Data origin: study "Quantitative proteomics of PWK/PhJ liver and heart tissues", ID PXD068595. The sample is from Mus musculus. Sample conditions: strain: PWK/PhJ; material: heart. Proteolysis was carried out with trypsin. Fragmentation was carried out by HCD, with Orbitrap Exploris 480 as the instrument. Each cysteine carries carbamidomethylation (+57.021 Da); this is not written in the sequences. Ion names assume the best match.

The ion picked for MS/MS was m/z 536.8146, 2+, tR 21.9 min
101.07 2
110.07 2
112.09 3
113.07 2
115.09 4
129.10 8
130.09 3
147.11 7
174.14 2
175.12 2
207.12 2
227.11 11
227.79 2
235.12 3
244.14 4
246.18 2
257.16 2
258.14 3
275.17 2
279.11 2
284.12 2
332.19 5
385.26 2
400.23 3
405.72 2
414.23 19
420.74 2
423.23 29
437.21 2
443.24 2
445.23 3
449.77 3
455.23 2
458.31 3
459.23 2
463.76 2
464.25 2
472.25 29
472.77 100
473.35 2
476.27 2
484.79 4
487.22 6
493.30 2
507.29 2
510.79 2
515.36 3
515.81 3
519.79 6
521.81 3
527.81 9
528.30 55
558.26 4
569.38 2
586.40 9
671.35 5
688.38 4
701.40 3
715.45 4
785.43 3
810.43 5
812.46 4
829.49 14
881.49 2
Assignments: 147.11 -> y1, 246.18 -> y2, 515.36 -> y4, 586.40 -> y5, 715.45 -> y6, 829.49 -> y7, 493.30 -> y8++, 244.14 -> b2, 487.22 -> b4, 558.26 -> b5, 671.35 -> b6, 414.23 -> b7++, 463.76 -> b8++, 129.10 -> y1-H2O, 130.09 -> y1-NH3, 385.26 -> y3-NH3, 569.38 -> y5-NH3, 812.46 -> y7-NH3, 484.79 -> y8-NH3++, 227.11 -> b2-NH3, 810.43 -> b7-NH3, 405.72 -> b7-NH3++, 459.23 -> a4, 527.81 -> prec-H2O++, 528.30 -> prec-NH3++, 112.09 -> imm. R-NH3
Rank 1: SRNEALRVK
Certainty: 0.99
Modified residues: none | Chemical formula: C44H81N17O14 | Error: -0.2 ppm | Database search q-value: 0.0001 | Order not fixed by the main ion series: none